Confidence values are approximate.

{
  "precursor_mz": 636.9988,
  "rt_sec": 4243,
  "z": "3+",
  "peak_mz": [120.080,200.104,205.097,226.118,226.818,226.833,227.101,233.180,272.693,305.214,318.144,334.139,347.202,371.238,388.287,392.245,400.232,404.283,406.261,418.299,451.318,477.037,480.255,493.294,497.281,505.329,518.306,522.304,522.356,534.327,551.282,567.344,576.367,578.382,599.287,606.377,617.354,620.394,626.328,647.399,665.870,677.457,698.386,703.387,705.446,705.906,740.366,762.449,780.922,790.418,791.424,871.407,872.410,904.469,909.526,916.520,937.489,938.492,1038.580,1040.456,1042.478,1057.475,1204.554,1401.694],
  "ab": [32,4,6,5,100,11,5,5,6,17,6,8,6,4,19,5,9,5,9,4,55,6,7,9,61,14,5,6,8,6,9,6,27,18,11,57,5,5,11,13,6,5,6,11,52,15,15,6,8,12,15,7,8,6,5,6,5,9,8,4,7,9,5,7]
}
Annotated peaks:
ion	m/z
y4	400.232
y5 +P	497.281
y6 +E	626.328
y7 +N	740.366
y8 +M	871.407
y10 +GQ(deam)	1057.475
y11 +F	1204.554
b1 +(tmtpro)-T	406.261
b2 +S	493.294
b3 +L	606.377
b4 +V	705.446
b6 +FG	909.526
b7 +Q(deam)	1038.580
y5-NH3	480.255
y10-NH3	1040.456
a3	578.382
internal PGA	226.118
internal FGQ(deam)	334.139
imm F	120.080
whole tag	305.214
y8 13C	872.410
Sequence: (tmtpro)-TSLVFGQ(deam)MNEPPGAR
P(correct): 98%
Not ruled out: none in contention
Modified residues: a TMTpro tag on the N-terminus and deamidation on Q7; Cleavages seen: 11 of 14; Precursor neutral mass: 1907.975 Da

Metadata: The peptides come from proteins digested with trypsin. For these measurements the instrument was Orbitrap Fusion Lumos.